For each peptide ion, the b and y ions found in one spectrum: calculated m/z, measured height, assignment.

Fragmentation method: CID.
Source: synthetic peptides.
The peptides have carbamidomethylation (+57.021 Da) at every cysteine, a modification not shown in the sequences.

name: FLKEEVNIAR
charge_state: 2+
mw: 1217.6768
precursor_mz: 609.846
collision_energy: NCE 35
mz: [175.119,246.156,261.160,286.679,324.174,351.201,359.240,389.255,415.722,473.283,479.769,487.271,518.297,536.311,572.352,647.340,701.394,746.408,830.437,860.451,958.532,973.535,1044.572,1071.616]
intensity: [0.01,0.02,0.03,0.01,0.01,0.01,0.02,0.03,0.01,0.12,1.00,0.01,0.14,0.16,0.18,0.05,0.37,0.04,0.76,0.01,0.26,0.02,0.02,0.01]
ann: ["y1+","y2+","b2+","y5++","b5++","y6++","y3+","b3+","y7++","y4+","y8++","b8++","b4+","y9++","y5+","b5+","y6+","b6+","y7+","b7+","y8+","b8+","b9+","y9+"]

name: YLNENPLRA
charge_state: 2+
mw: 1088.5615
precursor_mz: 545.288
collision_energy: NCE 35
mz: [246.156,277.155,359.240,391.198,407.214,456.293,463.756,500.764,520.240,570.336,634.283,699.378,731.336,813.421,844.420,926.505,1000.521]
intensity: [0.11,0.29,0.03,0.11,0.12,0.67,0.05,0.58,0.19,0.40,0.24,0.21,0.01,1.00,0.05,0.05,0.01]
ann: ["y2+","b2+","y3+","b3+","y7++","y4+","y8++","b8++","b4+","y5+","b5+","y6+","b6+","y7+","b7+","y8+","b8+"]

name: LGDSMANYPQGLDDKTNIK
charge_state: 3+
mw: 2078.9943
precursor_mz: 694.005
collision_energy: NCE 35
mz: [238.147,260.197,286.140,302.195,359.708,373.172,374.240,417.222,473.764,475.287,502.275,504.212,566.304,575.249,603.382,614.830,689.292,696.362,718.409,753.383,788.902,803.364,833.436,852.356,854.422,897.938,910.910,946.520,955.452,967.452,983.962,1003.542,1077.467,1131.600,1134.488,1228.653,1247.573,1362.599,1391.717,1477.626,1707.837]
intensity: [0.01,0.02,0.07,0.01,0.02,0.05,0.02,0.01,0.01,0.02,0.05,0.08,0.03,0.07,0.04,0.35,0.01,0.01,0.02,0.42,1.00,0.01,0.03,0.03,0.36,0.34,0.01,0.06,0.30,0.02,0.30,0.03,0.01,0.01,0.01,0.02,0.01,0.01,0.01,0.01,0.01]
ann: ["y4++","y2+","b3+","y5++","y6++","b4+","y3+","y7++","y8++","y4+","y9++","b5+","y10++","b6+","y5+","y11++","b7+","y12++","y6+","y13++","y14++","b15++","y7+","b8+","y15++","y16++","b17++","y8+","y17++","b18++","y18++","y9+","b10+","y10+","b11+","y11+","b12+","b13+","y12+","b14+","y15+"]